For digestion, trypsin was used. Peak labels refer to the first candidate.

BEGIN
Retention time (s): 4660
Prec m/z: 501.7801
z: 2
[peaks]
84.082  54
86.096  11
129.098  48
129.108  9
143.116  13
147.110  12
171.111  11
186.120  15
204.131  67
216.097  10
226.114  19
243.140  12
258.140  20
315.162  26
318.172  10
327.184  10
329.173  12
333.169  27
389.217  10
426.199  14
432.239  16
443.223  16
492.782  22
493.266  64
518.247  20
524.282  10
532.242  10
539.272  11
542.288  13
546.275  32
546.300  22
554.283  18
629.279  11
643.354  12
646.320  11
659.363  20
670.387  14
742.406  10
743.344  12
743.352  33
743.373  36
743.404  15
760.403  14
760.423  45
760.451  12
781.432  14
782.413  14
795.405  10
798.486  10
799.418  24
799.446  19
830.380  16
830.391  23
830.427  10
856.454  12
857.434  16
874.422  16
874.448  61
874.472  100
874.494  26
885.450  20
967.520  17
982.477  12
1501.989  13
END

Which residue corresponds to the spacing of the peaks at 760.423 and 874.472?
The gap amounts to 114.049; the matching residue is asparagine (N) at residue mass 114.043.

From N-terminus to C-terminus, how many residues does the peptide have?
It contains 9 residues.

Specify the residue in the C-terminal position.
K (lysine).

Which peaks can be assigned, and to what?
86.096 [L/I immonium], 147.110 [y1], 186.120 [y2-H2O], 204.131 [y2], 226.114 [b2-NH3], 243.140 [b2], 315.162 [y3-H2O], 327.184 [b6-NH3++], 333.169 [y3], 432.239 [y4], 492.782 [prec-H2O++], 493.266 [prec-NH3++], 546.275 [y5], 554.283 [b5-NH3], 659.363 [y6], 670.387 [b6], 742.406 [y7-H2O], 743.404 [y7-NH3], 760.423 [y7], 781.432 [b7-H2O], 782.413 [b7-NH3], 799.418 [b7], 856.454 [b8], 857.434 [y8-NH3], 874.472 [y8]

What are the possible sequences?
KNTLNVEGK
Chance of being right: 0.99
Competing matches: -

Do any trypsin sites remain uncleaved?
The missed-cleavage count is 1, with no cut after K1.

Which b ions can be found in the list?
b2, b6, b7 and b8.

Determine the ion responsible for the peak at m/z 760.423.
m/z 760.423 is due to y7, that is, the last 7 residues (TLNVEGK), charge 1+.

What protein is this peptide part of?
Lipoprotein (F7218_01875, A0A7K1NZ10, Helicobacter pylori), residues 189 to 197.